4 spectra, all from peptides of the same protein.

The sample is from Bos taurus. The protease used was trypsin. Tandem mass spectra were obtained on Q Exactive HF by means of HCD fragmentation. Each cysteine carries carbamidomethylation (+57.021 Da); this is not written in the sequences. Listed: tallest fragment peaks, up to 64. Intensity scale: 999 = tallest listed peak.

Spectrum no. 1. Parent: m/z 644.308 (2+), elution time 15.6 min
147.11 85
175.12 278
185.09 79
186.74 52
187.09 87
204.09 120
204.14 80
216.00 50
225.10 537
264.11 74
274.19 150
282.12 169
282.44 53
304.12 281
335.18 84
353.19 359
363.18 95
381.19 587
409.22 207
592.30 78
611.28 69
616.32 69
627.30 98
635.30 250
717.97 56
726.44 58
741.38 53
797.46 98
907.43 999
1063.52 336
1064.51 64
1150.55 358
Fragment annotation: 175.12 y1+, 225.10 b2+, 264.11 b3-H2O+, 282.12 b3+, 353.19 a4+, 363.18 b4-H2O+, 381.19 b4+, 409.22 y3+, 611.28 y5+, 635.30 prec-H2O++, 907.43 y8+, 1063.52 y10+, 1150.55 y11+
Peptide: HSGVPAQSDSFR
ID confidence: 0.99

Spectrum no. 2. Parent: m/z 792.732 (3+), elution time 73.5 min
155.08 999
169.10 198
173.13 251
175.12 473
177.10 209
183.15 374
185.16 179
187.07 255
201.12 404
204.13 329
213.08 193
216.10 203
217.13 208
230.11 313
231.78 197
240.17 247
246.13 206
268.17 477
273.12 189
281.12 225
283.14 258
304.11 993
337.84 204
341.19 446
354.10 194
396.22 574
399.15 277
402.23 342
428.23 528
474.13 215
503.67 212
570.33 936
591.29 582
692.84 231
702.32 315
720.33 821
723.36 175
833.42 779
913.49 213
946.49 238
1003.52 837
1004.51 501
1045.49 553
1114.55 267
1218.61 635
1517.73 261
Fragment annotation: 155.08 b2+, 173.13 IS-CO internal, 187.07 AD internal, 201.12 IS internal, 204.13 y2+, 216.10 QS internal, 230.11 TQ internal, 240.17 a3+, 268.17 b3+, 273.12 SQG internal, 341.19 y3+, 396.22 b4+, 428.23 y4+, 591.29 y5+, 702.32 y6-H2O+, 720.33 y6+, 833.42 y7+, 946.49 y8+, 1003.52 y9+, 1045.49 b10+, 1114.55 y10-NH3+, 1218.61 y11+
Peptide: GPIQSFTQADISQGLIEYSHGK
ID confidence: 0.99

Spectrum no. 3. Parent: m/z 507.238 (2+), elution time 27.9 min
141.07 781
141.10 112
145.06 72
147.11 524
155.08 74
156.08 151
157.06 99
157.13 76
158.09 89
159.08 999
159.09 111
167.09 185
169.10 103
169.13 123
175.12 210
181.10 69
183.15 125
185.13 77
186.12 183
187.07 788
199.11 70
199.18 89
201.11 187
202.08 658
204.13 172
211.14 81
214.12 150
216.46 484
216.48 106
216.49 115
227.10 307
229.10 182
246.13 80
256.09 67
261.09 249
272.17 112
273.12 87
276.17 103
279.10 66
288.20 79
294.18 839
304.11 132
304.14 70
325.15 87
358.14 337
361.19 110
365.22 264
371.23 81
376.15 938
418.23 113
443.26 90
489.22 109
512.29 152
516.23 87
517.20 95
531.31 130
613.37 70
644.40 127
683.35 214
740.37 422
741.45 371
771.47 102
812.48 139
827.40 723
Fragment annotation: 147.11 y1+, 159.08 a2+, 187.07 b2+, 256.09 b3-H2O+, 276.17 y2-H2O+, 294.18 y2+, 365.22 y3+, 512.29 y4+, 683.35 y6+, 740.37 y7+, 827.40 y8+
Peptide: GESGGNFAFK
ID confidence: 0.99
Probable co-eluting peptide: SNAPILVDGK, 2+, precursor 507.29. Ions: 202.08 b2+, 204.13 y2+, 273.12 b3+, 418.23 y4+, 644.40 y6+, 741.45 y7+

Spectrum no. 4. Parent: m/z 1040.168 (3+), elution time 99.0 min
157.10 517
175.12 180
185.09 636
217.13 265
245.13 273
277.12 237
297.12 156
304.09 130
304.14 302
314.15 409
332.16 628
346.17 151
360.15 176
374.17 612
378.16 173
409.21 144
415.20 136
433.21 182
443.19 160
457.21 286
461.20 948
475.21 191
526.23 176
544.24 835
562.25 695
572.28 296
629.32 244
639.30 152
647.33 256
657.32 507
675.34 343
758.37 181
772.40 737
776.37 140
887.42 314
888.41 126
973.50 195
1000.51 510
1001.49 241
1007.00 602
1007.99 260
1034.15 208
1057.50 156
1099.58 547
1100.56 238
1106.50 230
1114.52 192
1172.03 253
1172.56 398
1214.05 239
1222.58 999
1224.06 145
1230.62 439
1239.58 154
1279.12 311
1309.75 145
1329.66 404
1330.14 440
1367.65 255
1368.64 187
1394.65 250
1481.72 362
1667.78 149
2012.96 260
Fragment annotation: 157.10 a2+, 175.12 y1+, 185.09 b2+, 245.13 y2-NH3+, 277.12 FE internal, 314.15 b3-H2O+, 332.16 b3+, 346.17 TPF internal, 374.17 PFE internal, 409.21 y3+, 433.21 a4+, 443.19 b4-H2O+, 461.20 b4+, 544.24 b5-H2O+, 562.25 b5+, 572.28 y4+, 657.32 b6-H2O+, 675.34 b6+, 758.37 b7-H2O+, 772.40 y6+, 776.37 b7+, 887.42 y7+, 1000.51 y8+, 1007.00 y17++, 1034.15 prec-H2O+++, 1057.50 y18++, 1099.58 y9+, 1106.50 b10+, 1114.52 y19++, 1214.05 y21-NH3++, 1222.58 y21++, 1230.62 y10+, 1279.12 y22++, 1329.66 y23++, 1367.65 y11+, 1481.72 y12+, 2012.96 y17+
Peptide: SPFETITDNTPFTSVNHMVLDSIYFSR
ID confidence: 0.99

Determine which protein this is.
Fraser extracellular matrix complex subunit 1 (FRAS1, F1N740).